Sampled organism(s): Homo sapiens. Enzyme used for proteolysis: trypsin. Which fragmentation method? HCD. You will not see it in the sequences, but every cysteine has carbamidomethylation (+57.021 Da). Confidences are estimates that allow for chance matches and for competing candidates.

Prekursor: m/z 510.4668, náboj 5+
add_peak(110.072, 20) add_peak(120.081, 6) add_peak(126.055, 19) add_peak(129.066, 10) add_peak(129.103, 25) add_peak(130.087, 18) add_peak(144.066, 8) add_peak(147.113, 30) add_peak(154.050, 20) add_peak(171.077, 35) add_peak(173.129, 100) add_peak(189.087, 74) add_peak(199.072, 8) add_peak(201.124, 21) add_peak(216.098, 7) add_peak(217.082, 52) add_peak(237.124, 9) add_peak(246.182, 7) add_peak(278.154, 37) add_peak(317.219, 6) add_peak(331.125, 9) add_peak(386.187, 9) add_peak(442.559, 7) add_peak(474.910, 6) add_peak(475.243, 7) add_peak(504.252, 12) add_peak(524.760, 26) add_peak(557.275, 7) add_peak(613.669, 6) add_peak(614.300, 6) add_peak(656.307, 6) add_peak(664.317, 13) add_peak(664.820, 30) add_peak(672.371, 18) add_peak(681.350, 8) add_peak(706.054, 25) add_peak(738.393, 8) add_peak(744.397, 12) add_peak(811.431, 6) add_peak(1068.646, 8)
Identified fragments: 110.072: imm H, 129.066: internal-GA, 129.103: y1-H2O, 130.087: y1-NH3, 147.113: y1, 173.129: internal-SL-CO, 189.087: a2, 199.072: b2-H2O, 201.124: internal-SL, 217.082: b2, 278.154: y2, 524.760: y9²⁺, 672.371: y18³⁺, 706.054: y19³⁺, 744.397: y20³⁺
Match: SETDTSLIRGLVLDHGARHPDMK
Posterior probability: 0.90
Close rivals: nothing close
Mods: none
Theoretical neutral mass: 2547.2864 Da
Precursor mass error: +4.4 ppm
Intensity explained: 64%
Bond coverage: 7 of 22
Protein match: T-complex protein 1 subunit zeta (CCT6A, P40227)
Protein positions: 200-222
Precursor neutral mass: 2547.298 Da